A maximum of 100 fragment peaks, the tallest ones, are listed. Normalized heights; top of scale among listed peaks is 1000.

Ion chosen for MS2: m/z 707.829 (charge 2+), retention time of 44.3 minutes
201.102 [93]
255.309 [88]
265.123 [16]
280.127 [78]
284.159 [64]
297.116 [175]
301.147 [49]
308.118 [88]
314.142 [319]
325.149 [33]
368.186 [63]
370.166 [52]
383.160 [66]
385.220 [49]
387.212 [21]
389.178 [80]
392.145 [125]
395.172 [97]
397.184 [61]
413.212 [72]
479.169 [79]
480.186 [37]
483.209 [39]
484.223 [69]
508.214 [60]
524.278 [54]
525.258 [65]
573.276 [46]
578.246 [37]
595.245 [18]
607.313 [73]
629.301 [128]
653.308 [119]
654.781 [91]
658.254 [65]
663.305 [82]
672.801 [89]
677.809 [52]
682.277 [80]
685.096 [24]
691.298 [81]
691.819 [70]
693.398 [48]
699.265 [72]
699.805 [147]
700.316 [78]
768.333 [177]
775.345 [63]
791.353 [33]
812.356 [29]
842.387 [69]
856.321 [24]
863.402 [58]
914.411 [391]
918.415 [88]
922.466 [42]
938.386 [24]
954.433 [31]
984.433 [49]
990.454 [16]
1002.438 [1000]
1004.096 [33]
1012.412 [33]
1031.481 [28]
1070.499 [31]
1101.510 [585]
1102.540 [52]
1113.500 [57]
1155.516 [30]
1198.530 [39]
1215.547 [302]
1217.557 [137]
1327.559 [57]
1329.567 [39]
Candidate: AQNVSFDEVYDK, near certain, 99%
Modifications: none
Chemical formula: C62H91N15O23
Theoretical neutral mass: 1413.6412 Da
Bond coverage: 7 of 11
Measured neutral mass: 1413.643 Da
Order taken from the database: A1-Q2, S5-F6, Y10-K12
Annotated peaks: 524.278 y4+ | 653.308 y5+ | 768.333 y6+ | 1002.438 y8+ | 1101.510 y9+ | 1215.547 y10+ | 314.142 b3+ | 413.212 b4+ | 990.454 b9+ | 984.433 y8-H2O+ | 1198.530 y10-NH3+ | 663.305 y11-H2O++ | 297.116 b3-NH3+ | 629.301 b6-H2O+ | 385.220 a4+ | 301.147 internal NVS | 392.145 internal FDE

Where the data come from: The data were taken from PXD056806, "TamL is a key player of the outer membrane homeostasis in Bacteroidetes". Sample source (organism): Flavobacterium johnsoniae. Sample conditions: medium: CYE medium. Digestion protease: trypsin. The measurements were made on timsTOF Pro.